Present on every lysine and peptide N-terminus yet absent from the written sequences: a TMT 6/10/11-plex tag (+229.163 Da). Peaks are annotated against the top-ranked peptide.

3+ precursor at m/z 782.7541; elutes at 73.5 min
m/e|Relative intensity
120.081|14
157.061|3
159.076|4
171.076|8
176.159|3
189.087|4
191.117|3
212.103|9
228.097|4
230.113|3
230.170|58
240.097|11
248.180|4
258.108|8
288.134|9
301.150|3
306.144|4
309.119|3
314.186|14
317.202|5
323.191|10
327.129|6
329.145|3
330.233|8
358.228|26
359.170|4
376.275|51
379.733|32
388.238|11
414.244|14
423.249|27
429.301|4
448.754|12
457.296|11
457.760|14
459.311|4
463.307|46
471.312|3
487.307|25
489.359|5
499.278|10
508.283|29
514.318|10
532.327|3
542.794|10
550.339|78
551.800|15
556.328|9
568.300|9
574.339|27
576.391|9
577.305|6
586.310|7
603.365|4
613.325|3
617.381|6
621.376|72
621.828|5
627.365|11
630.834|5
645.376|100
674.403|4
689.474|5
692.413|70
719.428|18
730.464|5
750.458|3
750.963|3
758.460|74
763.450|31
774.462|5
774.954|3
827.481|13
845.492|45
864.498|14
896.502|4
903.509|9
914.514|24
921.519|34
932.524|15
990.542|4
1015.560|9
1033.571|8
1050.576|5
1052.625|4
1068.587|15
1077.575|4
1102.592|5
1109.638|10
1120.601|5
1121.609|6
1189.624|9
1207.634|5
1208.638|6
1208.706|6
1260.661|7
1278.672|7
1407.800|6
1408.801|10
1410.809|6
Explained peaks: 376.275 y1 +K, 463.307 y2 +S, 550.339 y3 +S, 621.376 y4 +A, 692.413 y5 +A, 763.450 y6 +A, 864.498 y7 +T, 921.519 y8 +G, 1068.587 y9 +F, 317.202 b1 +S, 388.238 b2 +A, 487.307 b3 +V, 574.339 b4 +S, 645.376 b5 +A, 758.460 b6 +L, 845.492 b7 +S, 932.524 b8 +S, 1033.571 b9 +T, 1120.601 b10 +S, 1207.634 b11 +S, 1278.672 b12 +A, 532.327 y3-H2O, 603.365 y4-H2O, 674.403 y5-H2O, 903.509 y8-H2O, 1050.576 y9-H2O, 1121.609 y10-H2O, 1208.638 y11-H2O, 556.328 b4-H2O, 627.365 b5-H2O, 827.481 b7-H2O, 914.514 b8-H2O, 1015.560 b9-H2O, 1102.592 b10-H2O, 1189.624 b11-H2O, 1260.661 b12-H2O, 459.311 a3, 617.381 a5, 730.464 a6, 159.076 SA internal, 171.076 ST-H2O internal, 189.087 ST internal, 212.103 GTA-H2O internal, 230.113 GTA internal, 288.134 SAF-H2O internal, 301.150 GTAA internal, 306.144 SAF internal, 120.081 Imm-F, 230.170 tag ion
Best match: SAVSALSSTSSAFGTAAASSK (99%)
Elemental formula: C94[13C]8H170N24[15N]2O36
Matched intensity: 69%
Bond coverage: 20 of 20
Stretches of unproven order: none

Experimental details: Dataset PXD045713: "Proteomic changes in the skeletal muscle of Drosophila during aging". This one is from Drosophila melanogaster. Conditions of this sample: run type: fraction series; strain: w1118; material: thorax (skeletal muscle), male; mixed conditions: age 1 week and 8 weeks; fraction: 4. Peptides were generated by digestion with trypsin. Mass spectrometer Orbitrap Fusion, fragmentation HCD.